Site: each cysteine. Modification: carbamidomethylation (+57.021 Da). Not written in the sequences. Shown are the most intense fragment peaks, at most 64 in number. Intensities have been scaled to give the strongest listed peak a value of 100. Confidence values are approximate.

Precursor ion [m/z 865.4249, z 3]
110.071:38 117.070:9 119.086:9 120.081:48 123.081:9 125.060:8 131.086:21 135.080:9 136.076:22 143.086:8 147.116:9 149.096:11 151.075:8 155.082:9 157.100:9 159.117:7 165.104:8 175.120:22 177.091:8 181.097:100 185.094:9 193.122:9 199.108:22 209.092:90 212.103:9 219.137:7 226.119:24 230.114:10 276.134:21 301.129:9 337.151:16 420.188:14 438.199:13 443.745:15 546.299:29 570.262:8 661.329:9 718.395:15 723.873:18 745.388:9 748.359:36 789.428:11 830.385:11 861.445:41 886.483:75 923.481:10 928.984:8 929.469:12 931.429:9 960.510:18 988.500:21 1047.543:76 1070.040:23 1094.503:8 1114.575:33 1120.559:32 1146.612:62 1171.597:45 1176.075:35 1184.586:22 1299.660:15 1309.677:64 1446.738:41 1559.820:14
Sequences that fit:
* (ac)-SPQTYMDGLLHYVSVISDNSGLR (0.80)
Identified fragments:
- 110.071: immonium H
- 136.076: immonium Y
- 175.120: y1
- 199.108: a2
- 209.092: b2-18
- 212.103: int. QT-18
- 226.119: int. PQ
- 230.114: int. QT
- 301.129: int. HY
- 337.151: b3-18
- 438.199: b4-18
- 546.299: y5
- 661.329: y6
- 723.873: y13^2
- 748.359: y7
- 861.445: y8
- 960.510: y9
- 988.500: y18^2
- 1047.543: y10
- 1070.040: y19^2
- 1120.559: y20^2
- 1146.612: y11
- 1176.075: y21-17^2
- 1184.586: y21^2
- 1309.677: y12
- 1446.738: y13
- 1559.820: y14

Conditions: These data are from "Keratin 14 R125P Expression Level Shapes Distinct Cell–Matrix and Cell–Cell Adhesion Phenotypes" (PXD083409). Organism of origin: Homo sapiens. Sample conditions: material: integrin adhesion complexes from keratinocytes; time: 72 h culture; extract: DTBP-crosslinked integrin adhesion complex isolation, in-gel trypsin digestion. Digest: trypsin. The data come from Q Exactive HF.